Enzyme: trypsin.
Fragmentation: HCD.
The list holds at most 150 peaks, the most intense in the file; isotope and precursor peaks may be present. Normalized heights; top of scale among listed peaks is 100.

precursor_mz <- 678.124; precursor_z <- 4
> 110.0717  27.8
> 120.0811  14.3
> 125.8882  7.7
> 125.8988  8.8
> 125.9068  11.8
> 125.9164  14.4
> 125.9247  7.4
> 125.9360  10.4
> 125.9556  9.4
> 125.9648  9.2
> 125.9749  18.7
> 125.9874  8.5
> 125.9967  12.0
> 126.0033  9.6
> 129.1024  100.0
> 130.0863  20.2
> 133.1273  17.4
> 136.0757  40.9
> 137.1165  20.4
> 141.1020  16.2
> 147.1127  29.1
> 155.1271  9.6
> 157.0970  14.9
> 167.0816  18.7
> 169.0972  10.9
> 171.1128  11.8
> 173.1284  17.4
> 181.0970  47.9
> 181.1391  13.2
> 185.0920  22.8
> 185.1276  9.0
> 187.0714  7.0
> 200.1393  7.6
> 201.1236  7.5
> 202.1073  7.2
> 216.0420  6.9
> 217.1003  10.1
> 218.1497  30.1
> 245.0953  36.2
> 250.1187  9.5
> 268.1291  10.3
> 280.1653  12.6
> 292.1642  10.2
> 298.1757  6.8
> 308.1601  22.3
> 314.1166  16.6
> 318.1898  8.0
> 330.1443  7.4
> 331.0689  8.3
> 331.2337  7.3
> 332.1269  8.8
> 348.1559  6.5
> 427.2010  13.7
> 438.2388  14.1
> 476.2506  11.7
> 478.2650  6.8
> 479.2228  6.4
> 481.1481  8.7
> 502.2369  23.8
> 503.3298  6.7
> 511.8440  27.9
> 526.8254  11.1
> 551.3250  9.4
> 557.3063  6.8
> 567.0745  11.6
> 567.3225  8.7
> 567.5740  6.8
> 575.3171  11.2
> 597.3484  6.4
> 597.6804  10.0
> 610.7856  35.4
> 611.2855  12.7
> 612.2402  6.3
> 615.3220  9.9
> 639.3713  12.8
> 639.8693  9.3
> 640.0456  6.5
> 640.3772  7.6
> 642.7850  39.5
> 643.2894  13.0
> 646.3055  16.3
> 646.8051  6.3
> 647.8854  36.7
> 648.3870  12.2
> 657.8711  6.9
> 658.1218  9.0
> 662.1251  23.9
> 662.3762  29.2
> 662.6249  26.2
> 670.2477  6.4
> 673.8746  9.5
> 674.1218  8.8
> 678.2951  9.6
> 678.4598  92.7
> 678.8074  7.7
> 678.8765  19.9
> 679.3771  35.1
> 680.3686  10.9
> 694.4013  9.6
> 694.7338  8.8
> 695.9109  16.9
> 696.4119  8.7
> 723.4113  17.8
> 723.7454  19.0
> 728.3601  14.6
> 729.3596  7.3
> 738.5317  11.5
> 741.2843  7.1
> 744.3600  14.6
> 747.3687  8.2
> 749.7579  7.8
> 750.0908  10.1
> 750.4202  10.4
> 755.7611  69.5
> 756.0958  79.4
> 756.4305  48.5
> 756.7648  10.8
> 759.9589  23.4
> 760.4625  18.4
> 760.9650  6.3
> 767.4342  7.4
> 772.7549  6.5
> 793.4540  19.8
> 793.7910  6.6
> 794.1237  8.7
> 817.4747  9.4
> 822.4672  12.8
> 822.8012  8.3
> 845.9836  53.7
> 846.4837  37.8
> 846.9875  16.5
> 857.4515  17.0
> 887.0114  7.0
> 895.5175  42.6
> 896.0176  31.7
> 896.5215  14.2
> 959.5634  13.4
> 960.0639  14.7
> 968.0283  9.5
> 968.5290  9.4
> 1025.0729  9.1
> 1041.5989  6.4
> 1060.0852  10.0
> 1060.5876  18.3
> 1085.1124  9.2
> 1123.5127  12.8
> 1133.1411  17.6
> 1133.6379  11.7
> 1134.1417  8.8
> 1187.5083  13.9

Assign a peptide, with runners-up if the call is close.
* M[Oxidation]PSLPSYKVGDKIATRKAYGQALAK: 0.99

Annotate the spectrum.
129.1024 y1-H2O, 756.0958 y21+++ iso1, 755.7611 y21+++, 845.9836 y16++, 756.4305 y21+++ iso2, 181.0970 b2-CH4SO, 895.5175 y17++, 136.0757 imm. Y, 846.4837 y16++ iso1, 245.0953 b2, 896.0176 y17++ iso1, 218.1497 y2, 662.3762 prec-CH4SO++++ iso1, 147.1127 y1, 662.6249 prec-CH4SO++++ iso2, 662.1251 prec-CH4SO++++, 759.9589 y14++, 130.0863 y1-NH3, 793.4540 y22+++, 723.7454 y20+++ iso1, 760.4625 y14++ iso1, 723.4113 y20+++, 1133.1411 y21++, 695.9109 y13++, 314.1166 b3-H2O, 846.9875 y16++ iso2, 960.0639 y18++ iso1, 728.3601 b7-CH4SO, 896.5215 y17++ iso2, 427.2010 b4-H2O, 959.5634 y18++, 639.3713 y12++, 822.4672 y23+++, 280.1653 int(PSL-H2O), 476.2506 int(PSYK), 1133.6379 y21++ iso1, 575.3171 int(PSYKV), 756.7648 y21+++ iso3, 268.1291 b3-CH4SO, 217.1003 a2, 597.6804 y17+++ iso1, 694.4013 y19+++, 817.4747 y15++, 639.8693 y12++ iso1, 1134.1417 y21++ iso2, 332.1269 b3, 694.7338 y19+++ iso1, 696.4119 y13++ iso1, 794.1237 y22+++ iso2, 822.8012 y23+++ iso1, 200.1393 y2-H2O, 640.3772 y18+++ iso1, 201.1236 y2-NH3, 330.1443 int(PSY-H2O), 331.2337 y3, 729.3596 b7-CH4SO iso1, 887.0114 y17-NH3++, 478.2650 b5-CH4SO, 298.1757 int(PSL), 793.7910 y22+++ iso1, 640.0456 y18+++, 348.1559 int(PSY), 597.3484 y17+++, 760.9650 y14++ iso2

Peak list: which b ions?
b2 and b3.

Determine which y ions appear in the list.
y1, y2, y3, y12, y13, y14, y15, y16, y17, y18, y19, y20, y21, y22 and y23.

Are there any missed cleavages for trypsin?
Cleavage was missed after K8, K12, R16 and K17, for a total of 4.